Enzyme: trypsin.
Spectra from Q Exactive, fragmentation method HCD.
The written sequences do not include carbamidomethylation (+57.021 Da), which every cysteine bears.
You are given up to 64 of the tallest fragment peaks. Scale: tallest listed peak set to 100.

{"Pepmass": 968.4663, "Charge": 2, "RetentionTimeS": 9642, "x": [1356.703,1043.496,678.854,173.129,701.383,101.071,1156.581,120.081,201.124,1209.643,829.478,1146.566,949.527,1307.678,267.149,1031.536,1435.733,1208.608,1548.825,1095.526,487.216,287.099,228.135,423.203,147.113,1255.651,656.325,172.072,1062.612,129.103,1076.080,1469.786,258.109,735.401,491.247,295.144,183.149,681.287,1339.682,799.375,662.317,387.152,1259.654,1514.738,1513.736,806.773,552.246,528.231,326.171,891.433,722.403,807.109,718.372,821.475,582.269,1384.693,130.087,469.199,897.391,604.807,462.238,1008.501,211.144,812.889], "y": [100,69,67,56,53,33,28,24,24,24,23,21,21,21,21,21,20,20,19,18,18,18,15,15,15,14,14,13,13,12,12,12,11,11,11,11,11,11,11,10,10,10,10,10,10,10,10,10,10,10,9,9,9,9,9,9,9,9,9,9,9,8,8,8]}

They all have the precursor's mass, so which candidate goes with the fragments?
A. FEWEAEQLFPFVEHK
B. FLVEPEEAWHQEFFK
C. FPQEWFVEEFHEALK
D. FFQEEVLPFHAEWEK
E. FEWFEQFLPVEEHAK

Answer D: FFQEEVLPFHAEWEK. Per candidate, the matched b and y ions number 1 for A, 1 for B, 1 for C, 13 for D and 1 for E.

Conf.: very strong, 99%
Peak identities: 101.071 imm(Q), 120.081 imm(F), 129.103 y1-18, 130.087 y1-17, 147.113 y1, 267.149 a2, 295.144 b2, 387.152 internal-QEE, 423.203 b3, 462.238 y3, 552.246 b4, 582.269 internal-PFHAE, 662.317 y5, 681.287 b5, 799.375 y6, 812.889 y13-17^2, 1043.496 y8, 1156.581 y9, 1255.651 y10, 1384.693 y11, 1513.736 y12, 1514.738 y12 M+1